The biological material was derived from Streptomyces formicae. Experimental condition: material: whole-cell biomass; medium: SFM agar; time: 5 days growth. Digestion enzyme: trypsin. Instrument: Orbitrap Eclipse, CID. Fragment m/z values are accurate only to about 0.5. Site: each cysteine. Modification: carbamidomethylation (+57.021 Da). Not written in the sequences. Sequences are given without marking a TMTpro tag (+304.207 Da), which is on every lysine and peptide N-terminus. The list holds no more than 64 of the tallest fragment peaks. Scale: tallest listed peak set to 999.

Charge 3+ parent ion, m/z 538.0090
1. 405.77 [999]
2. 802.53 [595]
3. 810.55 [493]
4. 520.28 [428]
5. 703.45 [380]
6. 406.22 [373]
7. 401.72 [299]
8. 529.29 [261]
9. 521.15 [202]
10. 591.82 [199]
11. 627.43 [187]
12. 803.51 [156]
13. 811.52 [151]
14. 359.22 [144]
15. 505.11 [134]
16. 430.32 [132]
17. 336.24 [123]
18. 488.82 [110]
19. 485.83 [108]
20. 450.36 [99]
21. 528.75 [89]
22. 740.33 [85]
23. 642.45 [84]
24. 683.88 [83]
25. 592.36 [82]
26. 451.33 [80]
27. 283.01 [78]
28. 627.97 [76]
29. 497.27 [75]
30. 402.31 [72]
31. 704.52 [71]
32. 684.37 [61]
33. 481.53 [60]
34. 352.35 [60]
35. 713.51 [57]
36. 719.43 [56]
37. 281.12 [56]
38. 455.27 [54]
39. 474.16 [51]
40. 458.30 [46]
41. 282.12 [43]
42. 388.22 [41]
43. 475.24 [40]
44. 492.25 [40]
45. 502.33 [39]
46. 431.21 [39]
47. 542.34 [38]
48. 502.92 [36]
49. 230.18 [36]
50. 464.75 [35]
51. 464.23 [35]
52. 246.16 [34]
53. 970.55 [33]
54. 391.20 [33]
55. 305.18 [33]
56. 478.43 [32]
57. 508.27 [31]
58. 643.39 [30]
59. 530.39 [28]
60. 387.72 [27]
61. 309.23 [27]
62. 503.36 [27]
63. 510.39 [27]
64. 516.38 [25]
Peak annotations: 246.16 (y2 +AR) | 359.22 (y3 +I) | 430.32 (y4 +A) | 529.29 (y5 +V) | 642.45 (y6 +I) | 713.51 (y7 +A) | 810.55 (y8 +P) | 405.77 (y8(2+)) | 455.27 (y9(2+) +V) | 703.45 (b4) | 802.53 (b5 +V) | 401.72 (b5(2+)) | 450.36 (b6(2+) +P) | 970.55 (b7 +A) | 485.83 (b7(2+)) | 542.34 (b8(2+) +I) | 591.82 (b9(2+) +V) | 627.43 (b10(2+) +A) | 683.88 (b11(2+) +I) | 719.43 (b12(2+) +A) | 431.21 (y4 13C) | 530.39 (y5 13C) | 643.39 (y6 13C) | 704.52 (b4 13C) | 803.51 (b5 13C) | 811.52 (y8 13C)
Putative peptide: GLLDVPAIVAIAR (high)
Molecular formula: C68[13C]7H131N17[15N]2O19
Monoisotopic mass: 1611.0044 Da
Explained intensity: 62%
Cleavages seen: 9 of 12
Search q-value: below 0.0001
Order not fixed by the main ion series: G1-D4